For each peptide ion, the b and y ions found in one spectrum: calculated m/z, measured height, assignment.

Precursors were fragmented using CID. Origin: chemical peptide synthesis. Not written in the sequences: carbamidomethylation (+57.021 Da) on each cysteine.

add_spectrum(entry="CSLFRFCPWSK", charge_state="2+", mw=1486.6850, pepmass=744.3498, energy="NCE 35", ions=[(234.145, 9.4, "y(2)"), (248.070, 2.3, "b(2)"), (339.157, 0.2, "y(5)²⁺"), (361.154, 7.9, "b(3)"), (406.200, 1.2, "b(6)²⁺"), (420.224, 5.0, "y(3)"), (486.215, 5.1, "b(7)²⁺"), (508.222, 3.9, "b(4)"), (517.277, 56.7, "y(4)"), (534.741, 10.4, "b(8)²⁺"), (564.276, 5.3, "y(8)²⁺"), (620.818, 9.6, "y(9)²⁺"), (627.781, 10.4, "b(9)²⁺"), (664.324, 21.3, "b(5)"), (664.334, 21.3, "y(10)²⁺"), (671.297, 14.9, "b(10)²⁺"), (677.308, 16.8, "y(5)"), (811.392, 17.3, "b(6)"), (824.376, 10.9, "y(6)"), (971.423, 100.0, "b(7)"), (980.477, 12.1, "y(7)"), (1068.475, 4.6, "b(8)"), (1127.546, 10.5, "y(8)"), (1240.630, 4.5, "y(9)"), (1254.555, 53.9, "b(9)"), (1341.587, 24.4, "b(10)")])

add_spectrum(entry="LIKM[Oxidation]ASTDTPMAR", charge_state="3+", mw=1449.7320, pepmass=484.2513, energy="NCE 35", ions=[(175.119, 5.6, "y(1)"), (178.139, 0.2, "b(3)²⁺"), (189.102, 2.3, "y(3)²⁺"), (227.175, 29.9, "b(2)"), (237.628, 52.1, "y(4)²⁺"), (246.156, 6.0, "y(2)"), (287.175, 3.8, "b(5)²⁺"), (288.152, 17.9, "y(5)²⁺"), (330.691, 16.6, "b(6)²⁺"), (345.666, 2.7, "y(6)²⁺"), (355.270, 2.1, "b(3)"), (377.197, 16.5, "y(3)"), (381.215, 13.7, "b(7)²⁺"), (396.189, 15.3, "y(7)²⁺"), (474.249, 100.0, "y(4)"), (475.224, 34.6, "y(9)²⁺"), (489.252, 24.1, "b(9)²⁺"), (502.306, 4.4, "b(4)"), (537.779, 2.6, "b(10)²⁺"), (548.742, 2.4, "y(10)²⁺"), (573.343, 15.1, "b(5)"), (575.297, 39.7, "y(5)"), (612.789, 93.9, "y(11)²⁺"), (660.375, 30.1, "b(6)"), (669.331, 24.6, "y(12)²⁺"), (690.324, 24.7, "y(6)"), (761.423, 9.8, "b(7)"), (791.372, 12.8, "y(7)"), (876.450, 8.5, "b(8)"), (878.404, 2.4, "y(8)"), (949.441, 0.4, "y(9)"), (977.497, 13.0, "b(9)"), (1096.476, 0.5, "y(10)")])

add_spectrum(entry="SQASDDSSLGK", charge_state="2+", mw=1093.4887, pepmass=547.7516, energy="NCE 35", ions=[(204.134, 3.3, "y(2)"), (216.098, 28.6, "b(2)"), (246.145, 0.4, "y(5)²⁺"), (287.135, 13.5, "b(3)"), (317.218, 2.2, "y(3)"), (361.172, 1.1, "y(7)²⁺"), (374.167, 3.6, "b(4)"), (404.250, 3.0, "y(4)"), (404.688, 3.0, "y(8)²⁺"), (440.206, 3.4, "y(9)²⁺"), (489.194, 3.4, "b(5)"), (491.282, 7.4, "y(5)"), (504.236, 7.2, "y(10)²⁺"), (604.221, 2.8, "b(6)"), (606.309, 5.6, "y(6)"), (691.253, 1.7, "b(7)"), (721.336, 11.9, "y(7)"), (778.285, 1.4, "b(8)"), (808.368, 37.9, "y(8)"), (879.405, 100.0, "y(9)"), (891.369, 3.8, "b(9)"), (948.391, 1.9, "b(10)")])

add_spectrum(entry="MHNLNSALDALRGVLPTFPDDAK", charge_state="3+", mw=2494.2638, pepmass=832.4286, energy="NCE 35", ions=[(269.107, 10.8, "b(2)"), (273.132, 0.6, "y(5)²⁺"), (333.177, 2.4, "y(3)"), (349.158, 0.4, "b(6)²⁺"), (383.150, 5.8, "b(3)"), (397.190, 2.3, "y(7)²⁺"), (441.219, 2.4, "b(8)²⁺"), (448.204, 3.2, "y(4)"), (496.234, 6.9, "b(4)"), (502.258, 3.3, "y(9)²⁺"), (534.251, 2.8, "b(10)²⁺"), (545.257, 9.1, "y(5)"), (580.303, 4.2, "y(11)²⁺"), (590.793, 0.7, "b(11)²⁺"), (610.277, 8.3, "b(5)"), (658.354, 3.6, "y(12)²⁺"), (668.843, 27.8, "b(12)²⁺"), (692.325, 6.8, "y(6)"), (697.309, 100.0, "b(6)"), (697.354, 100.0, "b(13)²⁺"), (746.888, 19.7, "b(14)²⁺"), (750.414, 26.0, "y(14)²⁺"), (768.346, 25.0, "b(7)"), (793.373, 15.0, "y(7)"), (803.430, 24.4, "b(15)²⁺"), (864.470, 9.6, "y(16)²⁺"), (881.430, 6.1, "b(8)"), (890.425, 16.5, "y(8)"), (899.989, 17.4, "y(17)²⁺"), (902.480, 9.1, "b(17)²⁺"), (943.505, 21.9, "y(18)²⁺"), (976.015, 10.8, "b(18)²⁺"), (996.457, 14.8, "b(9)"), (1000.526, 24.5, "y(19)²⁺"), (1003.509, 6.7, "y(9)"), (1024.541, 10.5, "b(19)²⁺"), (1057.068, 18.2, "y(20)²⁺"), (1067.494, 6.0, "b(10)"), (1082.054, 7.6, "b(20)²⁺"), (1102.578, 5.1, "y(10)"), (1114.089, 94.7, "y(21)²⁺"), (1139.568, 14.8, "b(21)²⁺"), (1159.599, 4.1, "y(11)"), (1180.578, 3.0, "b(11)"), (1182.619, 8.2, "y(22)²⁺"), (1315.700, 1.6, "y(12)"), (1336.679, 0.7, "b(12)"), (1393.700, 2.3, "b(13)"), (1428.785, 0.9, "y(13)"), (1492.769, 1.5, "b(14)"), (1499.822, 1.3, "y(14)"), (1605.853, 0.6, "b(15)"), (1727.933, 0.7, "y(16)")])

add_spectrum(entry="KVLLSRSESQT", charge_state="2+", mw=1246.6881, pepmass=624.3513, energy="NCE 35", ions=[(228.171, 4.7, "b(2)"), (248.124, 1.8, "y(2)"), (271.189, 0.5, "b(5)²⁺"), (335.156, 3.1, "y(3)"), (341.255, 7.3, "b(3)"), (349.240, 0.2, "b(6)²⁺"), (354.170, 0.1, "y(6)²⁺"), (397.686, 0.6, "y(7)²⁺"), (454.228, 12.5, "y(8)²⁺"), (454.339, 12.5, "b(4)"), (457.277, 2.8, "b(8)²⁺"), (464.199, 0.6, "y(4)"), (500.793, 7.1, "b(9)²⁺"), (541.371, 6.2, "b(5)"), (551.231, 11.9, "y(5)"), (560.304, 1.5, "y(10)²⁺"), (564.822, 61.6, "b(10)²⁺"), (697.472, 10.1, "b(6)"), (707.332, 11.6, "y(6)"), (784.504, 4.4, "b(7)"), (794.364, 55.5, "y(7)"), (907.448, 46.6, "y(8)"), (913.547, 27.3, "b(8)"), (1000.579, 13.4, "b(9)"), (1020.532, 100.0, "y(9)"), (1119.600, 48.9, "y(10)"), (1128.637, 2.2, "b(10)")])

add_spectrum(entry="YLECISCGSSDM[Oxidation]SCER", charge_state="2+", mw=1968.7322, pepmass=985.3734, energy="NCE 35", ions=[(277.155, 0.6, "b(2)"), (304.162, 1.0, "y(2)"), (406.197, 4.7, "b(3)"), (464.192, 5.5, "y(3)"), (494.179, 0.3, "y(8)²⁺"), (551.224, 15.0, "y(4)"), (566.228, 8.1, "b(4)"), (602.705, 0.6, "y(10)²⁺"), (646.221, 2.1, "y(11)²⁺"), (679.312, 16.4, "b(5)"), (698.260, 16.3, "y(5)"), (702.763, 1.9, "y(12)²⁺"), (766.344, 6.6, "b(6)"), (782.778, 14.6, "y(13)²⁺"), (813.287, 15.4, "y(6)"), (847.300, 14.4, "y(14)²⁺"), (900.319, 31.2, "y(7)"), (903.842, 1.3, "y(15)²⁺"), (926.375, 8.1, "b(7)"), (987.351, 0.3, "y(8)"), (1044.372, 46.2, "y(9)"), (1070.428, 8.9, "b(9)"), (1157.460, 2.3, "b(10)"), (1204.403, 33.3, "y(10)"), (1272.487, 7.8, "b(11)"), (1291.435, 100.0, "y(11)"), (1404.519, 13.5, "y(12)"), (1419.522, 4.2, "b(12)"), (1506.555, 2.0, "b(13)"), (1564.549, 9.9, "y(13)"), (1666.585, 1.7, "b(14)"), (1693.592, 2.2, "y(14)"), (1795.628, 2.5, "b(15)")])

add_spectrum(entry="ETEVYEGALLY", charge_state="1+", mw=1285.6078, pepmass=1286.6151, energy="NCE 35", ions=[(459.209, 0.3, "b(4)"), (536.308, 0.5, "y(5)"), (622.272, 1.6, "b(5)"), (665.350, 3.0, "y(6)"), (751.314, 2.7, "b(6)"), (808.336, 1.2, "b(7)"), (828.414, 3.3, "y(7)"), (879.373, 15.0, "b(8)"), (927.482, 0.6, "y(8)"), (992.457, 62.8, "b(9)"), (1056.525, 0.3, "y(9)"), (1105.541, 100.0, "b(10)"), (1157.573, 0.1, "y(10)")])

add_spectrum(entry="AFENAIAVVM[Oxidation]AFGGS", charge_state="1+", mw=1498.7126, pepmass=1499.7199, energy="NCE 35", ions=[(438.198, 0.5, "y(5)"), (462.198, 0.2, "b(4)"), (533.235, 2.4, "b(5)"), (585.234, 2.0, "y(6)"), (646.320, 2.5, "b(6)"), (684.302, 12.0, "y(7)"), (717.357, 6.2, "b(7)"), (783.371, 3.6, "y(8)"), (816.425, 22.7, "b(8)"), (854.408, 18.8, "y(9)"), (915.493, 33.4, "b(9)"), (967.492, 5.3, "y(10)"), (1038.529, 2.5, "y(11)"), (1062.529, 31.2, "b(10)"), (1133.566, 59.5, "b(11)"), (1152.572, 4.2, "y(12)"), (1280.634, 100.0, "b(12)"), (1281.614, 21.5, "y(13)"), (1337.656, 37.8, "b(13)"), (1394.677, 63.1, "b(14)"), (1428.683, 0.9, "y(14)")])

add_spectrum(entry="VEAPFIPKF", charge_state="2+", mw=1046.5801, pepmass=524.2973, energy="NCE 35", ions=[(166.086, 2.0, "y(1)"), (229.118, 65.2, "b(2)"), (294.181, 4.2, "y(2)"), (300.155, 37.8, "b(3)"), (326.197, 1.1, "y(5)²⁺"), (374.723, 13.2, "y(6)²⁺"), (391.234, 74.9, "y(3)"), (397.208, 1.2, "b(4)"), (410.242, 38.1, "y(7)²⁺"), (441.758, 3.8, "b(8)²⁺"), (474.763, 2.2, "y(8)²⁺"), (504.318, 4.6, "y(4)"), (544.277, 2.3, "b(5)"), (651.386, 3.7, "y(5)"), (657.361, 61.9, "b(6)"), (748.439, 78.2, "y(6)"), (754.413, 3.9, "b(7)"), (819.476, 100.0, "y(7)"), (882.508, 3.8, "b(8)"), (948.519, 5.2, "y(8)")])

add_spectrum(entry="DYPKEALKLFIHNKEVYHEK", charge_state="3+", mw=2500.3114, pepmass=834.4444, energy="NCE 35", ions=[(276.155, 6.0, "y(2)"), (279.098, 2.4, "b(2)"), (317.148, 0.5, "b(5)²⁺"), (338.177, 1.4, "y(5)²⁺"), (376.150, 1.3, "b(3)"), (409.208, 1.6, "b(7)²⁺"), (413.214, 9.0, "y(3)"), (473.256, 2.5, "b(8)²⁺"), (504.245, 3.5, "b(4)"), (523.767, 10.7, "y(8)²⁺"), (576.278, 11.4, "y(4)"), (592.296, 15.4, "y(9)²⁺"), (603.332, 4.5, "b(10)²⁺"), (633.288, 16.4, "b(5)"), (648.838, 11.9, "y(10)²⁺"), (675.346, 20.1, "y(5)"), (704.325, 13.2, "b(6)"), (722.373, 20.1, "y(11)²⁺"), (728.403, 19.6, "b(12)²⁺"), (778.915, 22.9, "y(12)²⁺"), (785.425, 15.2, "b(13)²⁺"), (804.389, 35.9, "y(6)"), (817.409, 23.2, "b(7)"), (842.962, 10.1, "y(13)²⁺"), (849.472, 9.5, "b(14)²⁺"), (899.504, 24.1, "y(14)²⁺"), (913.994, 8.3, "b(15)²⁺"), (932.484, 18.4, "y(7)"), (935.023, 28.9, "y(15)²⁺"), (945.504, 10.6, "b(8)"), (963.528, 15.7, "b(16)²⁺"), (999.544, 100.0, "y(16)²⁺"), (1045.059, 21.9, "b(17)²⁺"), (1046.526, 33.8, "y(8)"), (1058.588, 7.1, "b(9)"), (1063.591, 38.1, "y(17)²⁺"), (1112.118, 95.2, "y(18)²⁺"), (1113.589, 27.8, "b(18)²⁺"), (1178.110, 14.7, "b(19)²⁺"), (1183.585, 17.7, "y(9)"), (1193.650, 8.0, "y(19)²⁺"), (1205.656, 6.6, "b(10)"), (1296.670, 6.2, "y(10)"), (1318.741, 7.3, "b(11)"), (1443.738, 2.9, "y(11)"), (1455.799, 2.2, "b(12)"), (1556.822, 1.7, "y(12)"), (1569.842, 0.2, "b(13)"), (1697.937, 0.1, "b(14)")])

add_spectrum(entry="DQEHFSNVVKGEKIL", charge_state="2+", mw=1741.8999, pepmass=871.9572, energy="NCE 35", ions=[(245.186, 0.2, "y(2)"), (373.135, 3.1, "b(3)"), (373.281, 3.1, "y(3)"), (443.292, 2.4, "y(8)²⁺"), (502.324, 0.2, "y(4)"), (510.194, 5.2, "b(4)"), (543.830, 0.9, "y(10)²⁺"), (559.345, 4.9, "y(5)"), (592.788, 0.3, "b(10)²⁺"), (617.364, 0.5, "y(11)²⁺"), (621.299, 1.7, "b(11)²⁺"), (657.263, 7.5, "b(5)"), (685.820, 12.5, "b(12)²⁺"), (685.893, 12.5, "y(12)²⁺"), (687.440, 13.2, "y(6)"), (744.295, 3.6, "b(6)"), (749.868, 27.3, "b(13)²⁺"), (786.508, 5.0, "y(7)"), (806.410, 100.0, "b(14)²⁺"), (814.444, 20.6, "y(14)²⁺"), (858.338, 1.8, "b(7)"), (885.577, 0.8, "y(8)"), (957.406, 10.6, "b(8)"), (999.620, 2.9, "y(9)"), (1056.474, 19.5, "b(9)"), (1086.652, 8.7, "y(10)"), (1184.569, 9.8, "b(10)"), (1233.720, 8.8, "y(11)"), (1241.591, 0.6, "b(11)"), (1370.634, 8.3, "b(12)"), (1370.779, 8.3, "y(12)"), (1498.729, 0.8, "b(13)"), (1499.822, 1.1, "y(13)")])